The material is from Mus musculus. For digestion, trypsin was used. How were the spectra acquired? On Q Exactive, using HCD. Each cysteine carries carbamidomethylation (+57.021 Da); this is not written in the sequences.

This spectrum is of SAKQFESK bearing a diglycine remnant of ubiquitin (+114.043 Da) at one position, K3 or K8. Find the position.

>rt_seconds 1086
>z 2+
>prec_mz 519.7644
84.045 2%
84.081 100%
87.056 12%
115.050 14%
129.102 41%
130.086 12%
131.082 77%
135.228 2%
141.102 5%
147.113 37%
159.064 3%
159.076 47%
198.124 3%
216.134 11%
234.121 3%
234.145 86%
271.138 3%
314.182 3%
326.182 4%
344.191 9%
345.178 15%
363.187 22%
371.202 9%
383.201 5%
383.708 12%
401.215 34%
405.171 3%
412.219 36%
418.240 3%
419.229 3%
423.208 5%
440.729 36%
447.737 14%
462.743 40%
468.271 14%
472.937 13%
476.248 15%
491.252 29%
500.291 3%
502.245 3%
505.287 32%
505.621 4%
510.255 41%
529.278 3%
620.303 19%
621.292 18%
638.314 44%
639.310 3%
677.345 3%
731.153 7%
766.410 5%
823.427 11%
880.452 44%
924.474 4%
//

The site of modification is K3; the peptide is SAK[GG]QFESK. The evidence from y2 at 234.145, y4 at 510.255 and y5 at 638.314 fits K3 and not K8.

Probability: 0.99
Ions assigned:
imm. E-H2O	84.045
imm. K-NH3	84.081
y1-H2O	129.102
y1-NH3	130.086
a2	131.082
y1	147.113
b2	159.076
y2-H2O	216.134
y2	234.145
int AK[GG]	314.182
y3-H2O	345.178
y3	363.187
int K[GG]Q	371.202
b3-H2O	383.201
b3	401.215
y6++	440.729
y7++	476.248
y4	510.255
b4	529.278
y5-H2O	620.303
y5-NH3	621.292
y5	638.314
y6	880.452